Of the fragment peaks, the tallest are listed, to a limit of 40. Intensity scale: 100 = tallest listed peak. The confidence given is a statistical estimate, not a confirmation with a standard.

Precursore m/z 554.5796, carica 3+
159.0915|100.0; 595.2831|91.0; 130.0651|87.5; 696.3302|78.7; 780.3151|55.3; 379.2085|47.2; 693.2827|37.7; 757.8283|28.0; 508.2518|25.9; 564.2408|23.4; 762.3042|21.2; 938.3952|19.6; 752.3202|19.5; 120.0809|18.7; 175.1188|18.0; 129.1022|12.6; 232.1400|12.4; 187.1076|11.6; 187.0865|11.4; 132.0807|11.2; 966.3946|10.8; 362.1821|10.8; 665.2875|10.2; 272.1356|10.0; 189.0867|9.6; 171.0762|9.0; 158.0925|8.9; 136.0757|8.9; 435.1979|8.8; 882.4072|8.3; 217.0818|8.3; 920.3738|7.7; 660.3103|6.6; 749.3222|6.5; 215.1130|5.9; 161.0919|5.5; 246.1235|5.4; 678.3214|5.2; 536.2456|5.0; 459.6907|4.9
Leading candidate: RDYEESWTSEFGR
Est. probability: 0.99
Modifications: none; Molecular formula: C72H100N20O26; Monoisotopic mass: 1660.7118 Da; Intensity explained: 78%; Bonds covered: 11 of 12; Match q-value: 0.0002; Order not shown by the fragments: R1-D2
Identified fragments: 120.0809 (imm F), 136.0757 (imm Y), 158.0925 (y1-NH3), 159.0915 (imm W), 161.0919 (TS-CO internal), 171.0762 (TS-H2O internal), 175.1188 (y1), 189.0867 (TS internal), 215.1130 (y2-NH3), 217.0818 (ES internal), 232.1400 (y2), 272.1356 (b2), 362.1821 (y3-NH3), 379.2085 (y3), 435.1979 (b3), 508.2518 (y4), 536.2456 (a4), 564.2408 (b4), 595.2831 (y5), 665.2875 (a5), 678.3214 (y6-H2O), 693.2827 (b5), 696.3302 (y6), 752.3202 (a6), 762.3042 (b6-H2O), 780.3151 (b6), 882.4072 (y7), 938.3952 (a7), 966.3946 (b7)

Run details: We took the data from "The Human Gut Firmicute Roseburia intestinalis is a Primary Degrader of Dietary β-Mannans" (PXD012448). The specimen is from Roseburia intestinalis L1-82. Recorded for this sample: strain: L1-82; genome: PRJNA30005; medium: YCFA with 0.5% acetylated galactoglucomannan; time: mid-exponential phase. The digest was prepared with trypsin. Instrument and fragmentation method: Q Exactive, HCD.